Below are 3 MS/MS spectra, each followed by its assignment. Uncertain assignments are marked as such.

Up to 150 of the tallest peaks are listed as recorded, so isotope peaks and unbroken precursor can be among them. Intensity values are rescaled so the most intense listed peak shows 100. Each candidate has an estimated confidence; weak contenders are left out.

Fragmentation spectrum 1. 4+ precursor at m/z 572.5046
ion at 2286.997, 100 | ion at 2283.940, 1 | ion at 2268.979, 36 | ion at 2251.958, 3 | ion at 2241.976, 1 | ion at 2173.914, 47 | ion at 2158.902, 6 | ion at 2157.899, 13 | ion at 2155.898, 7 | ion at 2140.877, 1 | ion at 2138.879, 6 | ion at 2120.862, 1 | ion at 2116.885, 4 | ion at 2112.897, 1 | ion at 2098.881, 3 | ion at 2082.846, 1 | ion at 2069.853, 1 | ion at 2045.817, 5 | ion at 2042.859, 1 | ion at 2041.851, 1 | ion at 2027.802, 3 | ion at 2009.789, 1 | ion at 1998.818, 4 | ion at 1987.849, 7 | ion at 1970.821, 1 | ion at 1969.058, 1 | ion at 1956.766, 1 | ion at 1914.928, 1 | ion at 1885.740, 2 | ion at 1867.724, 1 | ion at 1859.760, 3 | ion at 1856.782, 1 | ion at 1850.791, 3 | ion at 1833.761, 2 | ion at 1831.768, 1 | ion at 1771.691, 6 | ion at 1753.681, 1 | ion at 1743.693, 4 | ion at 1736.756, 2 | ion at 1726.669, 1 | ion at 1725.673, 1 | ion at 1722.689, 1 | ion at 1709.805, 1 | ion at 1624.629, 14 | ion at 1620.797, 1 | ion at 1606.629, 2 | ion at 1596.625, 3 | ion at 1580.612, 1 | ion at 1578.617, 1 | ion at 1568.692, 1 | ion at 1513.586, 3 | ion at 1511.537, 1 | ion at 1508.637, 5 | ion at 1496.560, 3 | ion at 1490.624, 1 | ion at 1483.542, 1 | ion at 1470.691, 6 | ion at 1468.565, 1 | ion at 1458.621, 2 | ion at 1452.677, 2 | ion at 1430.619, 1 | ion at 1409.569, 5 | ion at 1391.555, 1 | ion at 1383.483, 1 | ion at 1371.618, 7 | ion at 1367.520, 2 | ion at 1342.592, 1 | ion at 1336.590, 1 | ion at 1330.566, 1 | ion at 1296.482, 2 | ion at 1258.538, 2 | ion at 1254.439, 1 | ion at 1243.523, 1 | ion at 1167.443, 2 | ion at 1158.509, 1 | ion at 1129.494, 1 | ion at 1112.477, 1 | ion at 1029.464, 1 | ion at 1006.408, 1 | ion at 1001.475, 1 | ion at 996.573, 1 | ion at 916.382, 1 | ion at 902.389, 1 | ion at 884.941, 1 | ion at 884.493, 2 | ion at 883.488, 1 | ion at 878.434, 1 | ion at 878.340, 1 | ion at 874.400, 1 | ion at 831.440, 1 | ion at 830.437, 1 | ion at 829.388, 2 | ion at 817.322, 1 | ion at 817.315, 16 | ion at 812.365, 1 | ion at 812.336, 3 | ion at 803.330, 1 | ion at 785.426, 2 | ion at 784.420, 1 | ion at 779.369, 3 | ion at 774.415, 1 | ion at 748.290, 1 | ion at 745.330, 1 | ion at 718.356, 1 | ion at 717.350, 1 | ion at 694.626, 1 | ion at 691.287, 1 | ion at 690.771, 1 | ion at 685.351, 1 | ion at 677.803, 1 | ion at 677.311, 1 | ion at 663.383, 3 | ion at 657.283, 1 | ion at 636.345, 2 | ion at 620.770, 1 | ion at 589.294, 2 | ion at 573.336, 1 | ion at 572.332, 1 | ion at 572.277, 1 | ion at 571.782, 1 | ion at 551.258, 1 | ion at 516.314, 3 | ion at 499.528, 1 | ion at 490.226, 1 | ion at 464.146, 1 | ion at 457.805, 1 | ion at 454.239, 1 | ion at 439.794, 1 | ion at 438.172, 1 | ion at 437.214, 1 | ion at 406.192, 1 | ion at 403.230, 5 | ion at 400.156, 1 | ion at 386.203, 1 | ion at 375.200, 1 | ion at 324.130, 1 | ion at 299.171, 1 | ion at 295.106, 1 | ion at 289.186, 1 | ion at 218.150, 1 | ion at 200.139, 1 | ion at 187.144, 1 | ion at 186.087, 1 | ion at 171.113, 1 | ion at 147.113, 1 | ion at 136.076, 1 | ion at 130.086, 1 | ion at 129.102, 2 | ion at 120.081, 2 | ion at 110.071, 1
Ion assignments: no assignments
Proposed sequence: no peptide assigned

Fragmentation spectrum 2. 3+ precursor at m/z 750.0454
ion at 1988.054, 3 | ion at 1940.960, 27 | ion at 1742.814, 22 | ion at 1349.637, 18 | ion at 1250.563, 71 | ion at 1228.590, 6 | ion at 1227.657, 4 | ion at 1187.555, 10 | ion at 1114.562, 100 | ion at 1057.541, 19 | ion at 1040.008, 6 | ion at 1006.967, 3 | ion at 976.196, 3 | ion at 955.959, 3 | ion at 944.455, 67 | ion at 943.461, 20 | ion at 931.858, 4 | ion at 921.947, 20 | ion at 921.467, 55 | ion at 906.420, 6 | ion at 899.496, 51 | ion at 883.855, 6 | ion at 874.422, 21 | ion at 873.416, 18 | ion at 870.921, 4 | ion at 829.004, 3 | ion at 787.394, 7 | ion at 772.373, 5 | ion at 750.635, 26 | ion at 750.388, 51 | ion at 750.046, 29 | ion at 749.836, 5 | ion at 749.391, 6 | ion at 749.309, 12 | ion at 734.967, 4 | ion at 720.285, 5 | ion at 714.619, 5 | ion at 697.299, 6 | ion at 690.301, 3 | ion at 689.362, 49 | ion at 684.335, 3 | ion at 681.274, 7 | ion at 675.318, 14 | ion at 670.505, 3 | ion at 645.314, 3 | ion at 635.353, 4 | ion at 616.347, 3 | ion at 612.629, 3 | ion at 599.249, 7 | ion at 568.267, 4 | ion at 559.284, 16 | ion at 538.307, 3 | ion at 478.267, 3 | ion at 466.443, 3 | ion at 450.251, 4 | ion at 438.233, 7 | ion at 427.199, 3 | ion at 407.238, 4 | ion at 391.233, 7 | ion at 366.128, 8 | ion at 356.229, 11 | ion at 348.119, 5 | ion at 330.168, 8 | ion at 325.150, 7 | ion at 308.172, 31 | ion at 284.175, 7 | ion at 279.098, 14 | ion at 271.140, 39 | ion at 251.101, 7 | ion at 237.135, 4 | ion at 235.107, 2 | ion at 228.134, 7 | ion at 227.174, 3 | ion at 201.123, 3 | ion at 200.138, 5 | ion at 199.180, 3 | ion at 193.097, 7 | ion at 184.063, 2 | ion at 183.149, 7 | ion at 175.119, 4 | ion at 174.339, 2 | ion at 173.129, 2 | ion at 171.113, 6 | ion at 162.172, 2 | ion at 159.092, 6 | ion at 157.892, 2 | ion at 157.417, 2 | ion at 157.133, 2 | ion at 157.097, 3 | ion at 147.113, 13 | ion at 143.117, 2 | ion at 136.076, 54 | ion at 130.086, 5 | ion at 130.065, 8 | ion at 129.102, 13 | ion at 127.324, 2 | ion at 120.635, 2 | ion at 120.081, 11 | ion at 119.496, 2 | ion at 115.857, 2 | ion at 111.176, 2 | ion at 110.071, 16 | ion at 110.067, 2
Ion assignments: y1 +K 147.11 | y3 +PF 391.23 | y4 +S 478.27 | y6 +PN 689.36 | y8 +PI 899.50 | y8 2+ 450.25 | y15 1742.81 | y16 2+ +V 921.47 | y17 +V 1940.96 | b2 +GL 171.11 | b3 +H 308.17 | b4 +V 407.24 | b6 +VE 635.35 | b10 2+ 568.27 | b11 +D 1250.56 | b12 +V 1349.64 | b12 2+ 675.32 | y1-H2O 129.10 | y1-NH3 130.09 | a2 143.12 | p 3+ 750.05 | int(VT-CO) 173.13 | int(VT) 201.12 | int(HV) 237.14 | H immonium 110.07 | F immonium 120.08 | Y immonium 136.08
Proposed sequence: GLHVVEVTYDDVPIPNSPFK and a sodium ion in place of a proton (+21.982 Da), position not fixed by the fragments
Confidence: strong, 90%
Next best: none close

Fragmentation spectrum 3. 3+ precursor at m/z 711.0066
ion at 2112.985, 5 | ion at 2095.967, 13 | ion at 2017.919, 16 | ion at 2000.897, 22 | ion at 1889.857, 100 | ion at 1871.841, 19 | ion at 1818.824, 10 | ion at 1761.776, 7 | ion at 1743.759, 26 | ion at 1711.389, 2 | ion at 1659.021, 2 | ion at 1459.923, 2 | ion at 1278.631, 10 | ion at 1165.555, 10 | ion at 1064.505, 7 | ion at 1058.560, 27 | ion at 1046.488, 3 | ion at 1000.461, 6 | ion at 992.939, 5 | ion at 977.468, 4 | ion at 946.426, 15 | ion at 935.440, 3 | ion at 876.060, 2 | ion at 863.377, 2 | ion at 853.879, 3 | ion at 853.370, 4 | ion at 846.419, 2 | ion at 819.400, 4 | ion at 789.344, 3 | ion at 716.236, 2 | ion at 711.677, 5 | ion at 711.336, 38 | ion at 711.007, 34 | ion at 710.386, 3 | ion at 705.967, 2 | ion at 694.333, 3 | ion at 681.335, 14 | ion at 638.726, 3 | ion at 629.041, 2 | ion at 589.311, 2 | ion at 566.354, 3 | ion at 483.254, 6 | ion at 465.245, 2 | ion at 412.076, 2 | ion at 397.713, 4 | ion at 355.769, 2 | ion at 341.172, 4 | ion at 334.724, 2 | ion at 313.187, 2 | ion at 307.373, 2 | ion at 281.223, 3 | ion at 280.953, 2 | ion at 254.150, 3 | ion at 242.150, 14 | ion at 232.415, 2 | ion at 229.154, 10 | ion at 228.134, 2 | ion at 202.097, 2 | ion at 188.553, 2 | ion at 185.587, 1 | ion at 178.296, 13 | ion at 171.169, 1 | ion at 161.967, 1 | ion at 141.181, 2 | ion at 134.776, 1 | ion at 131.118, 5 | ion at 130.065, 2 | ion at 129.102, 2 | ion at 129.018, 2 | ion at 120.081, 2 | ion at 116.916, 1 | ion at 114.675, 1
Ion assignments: no assignments
Proposed sequence: no confident match

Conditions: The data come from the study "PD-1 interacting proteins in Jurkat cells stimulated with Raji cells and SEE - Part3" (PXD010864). The material is from Homo sapiens. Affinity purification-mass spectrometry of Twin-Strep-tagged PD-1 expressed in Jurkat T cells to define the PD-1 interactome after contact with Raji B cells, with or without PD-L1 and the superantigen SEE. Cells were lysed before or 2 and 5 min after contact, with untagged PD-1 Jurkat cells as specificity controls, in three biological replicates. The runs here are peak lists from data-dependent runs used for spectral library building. Peptides were produced with trypsin as the protease. The instrument used was Orbitrap Fusion Lumos. Charge deconvolution was applied to those fragments whose charge was readable.